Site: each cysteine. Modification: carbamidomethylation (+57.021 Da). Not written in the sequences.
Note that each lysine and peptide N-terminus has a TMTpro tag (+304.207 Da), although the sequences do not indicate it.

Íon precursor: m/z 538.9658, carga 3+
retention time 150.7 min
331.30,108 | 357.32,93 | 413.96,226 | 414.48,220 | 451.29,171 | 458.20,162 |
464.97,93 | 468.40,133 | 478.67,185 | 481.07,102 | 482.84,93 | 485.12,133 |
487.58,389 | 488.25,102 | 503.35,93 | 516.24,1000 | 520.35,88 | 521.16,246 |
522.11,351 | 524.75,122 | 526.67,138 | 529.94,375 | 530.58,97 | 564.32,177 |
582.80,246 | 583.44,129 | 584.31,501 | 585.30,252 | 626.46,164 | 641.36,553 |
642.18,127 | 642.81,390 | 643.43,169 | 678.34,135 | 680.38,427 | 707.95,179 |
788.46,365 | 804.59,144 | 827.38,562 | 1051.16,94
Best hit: FVEFFGPGVAQL - very strong, 99%
PTMs: only the fixed ones
Formula: C73[13C]7H116N14[15N]2O19
Mass error: -1.4 ppm
Bonds covered: 6 of 11
Protein: Cytoplasmic aconitate hydratase (Aco1, P28271)
Residues: 277-288
Neutral mass: 1613.876 Da
Peptide ends: one end was not made by the enzyme
Residues the ladder does not order: F1-E3, P7-V9, Q11-L12
Labelled peaks: y3 +AQL at 331.30; y6 +PGV at 584.31; y7 +G at 641.36; y8 +F at 788.46; b3 +FVE at 680.38; b4 +F at 827.38; b6++ +FG at 516.24; b9++ +PGV at 642.81; b10++ +A at 678.34; y6 isotope at 585.30; y7 isotope at 642.18

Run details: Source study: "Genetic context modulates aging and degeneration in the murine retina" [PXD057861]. Sample source (organism): Mus musculus. Experimental condition: material: retina; mixed conditions: nine mouse strains at 4, 12 and 18 months, both sexes, plus pooled carrier channel. Digested with trypsin. For these measurements the instrument was Orbitrap Eclipse and fragmentation was done by CID. Fragment m/z values are accurate only to about 0.5.